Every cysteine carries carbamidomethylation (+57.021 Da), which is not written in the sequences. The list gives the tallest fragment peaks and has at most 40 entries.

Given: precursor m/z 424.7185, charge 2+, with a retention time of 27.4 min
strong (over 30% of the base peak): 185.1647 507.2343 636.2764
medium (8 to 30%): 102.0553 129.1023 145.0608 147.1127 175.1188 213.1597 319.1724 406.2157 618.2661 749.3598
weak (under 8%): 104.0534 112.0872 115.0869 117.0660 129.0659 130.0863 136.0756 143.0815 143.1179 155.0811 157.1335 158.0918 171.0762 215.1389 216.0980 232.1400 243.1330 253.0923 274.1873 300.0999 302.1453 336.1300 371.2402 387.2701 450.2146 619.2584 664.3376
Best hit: VLEGMSGR (near certain)
Theoretical neutral mass: 847.4222 Da | Mass error: +0.3 ppm | Intensity explained: 79% | Backbone bonds with an ion: 7 of 7 | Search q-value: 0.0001
Matched peaks: Imm-E (102.06), Imm-M (104.05), Imm-R-17 (112.09), int. SG-28 (117.07), int. SG (145.06), y1-17 (158.09), y1 (175.12), a2 (185.16), b2 (213.16), int. LE-28 (215.14), y2 (232.14), int. LE (243.13), y3-17 (302.15), y3 (319.17), y4 (450.21), y5 (507.23), y6-18 (618.27), y6 (636.28), y7 (749.36)

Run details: Taxonomy: Marchantia polymorpha. The sample: run type: fraction series; material: thallus with rhizoids; pooled conditions: Tak-1, Tak-2, Mpfer-1, Mpmri-1; extract: strong cation exchange fractionation; fraction: SCX fraction 7. Enzymatic digestion was performed using trypsin. Acquired on Q Exactive Plus with HCD.